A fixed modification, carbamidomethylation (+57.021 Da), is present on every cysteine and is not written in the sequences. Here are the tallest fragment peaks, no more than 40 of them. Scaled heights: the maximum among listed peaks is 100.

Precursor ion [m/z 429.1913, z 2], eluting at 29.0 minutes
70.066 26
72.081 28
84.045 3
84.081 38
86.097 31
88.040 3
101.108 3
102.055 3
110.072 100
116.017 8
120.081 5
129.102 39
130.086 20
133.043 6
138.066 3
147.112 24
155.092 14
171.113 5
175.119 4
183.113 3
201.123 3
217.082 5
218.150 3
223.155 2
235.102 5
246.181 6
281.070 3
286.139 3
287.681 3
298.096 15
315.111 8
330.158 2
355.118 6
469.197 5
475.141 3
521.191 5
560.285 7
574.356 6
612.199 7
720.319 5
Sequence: HCGPCVK [0.99]
Mods: only the fixed ones
Monoisotopic mass: 856.3684 Da
Precursor neutral mass: 856.368 Da
Order taken from the database: P4-C5
Fragment annotation:
  70.066 Imm-P
  72.081 Imm-V
  84.081 Imm-K-NH3
  101.108 Imm-K
  110.072 Imm-H
  129.102 y1-H2O
  130.086 y1-NH3
  133.043 Imm-C(cam)
  147.112 y1
  246.181 y2
  298.096 b2
  315.111 internal-CGP
  355.118 b3
  475.141 internal-CGPC
  560.285 y5
  612.199 b5
  720.319 y6

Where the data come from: Biological source: Glycine max. Recorded for this sample: material: leaf; setting: growth chamber, vermiculite; time: 28 days after planting. The sample was digested using trypsin. Measured on Q Exactive HF.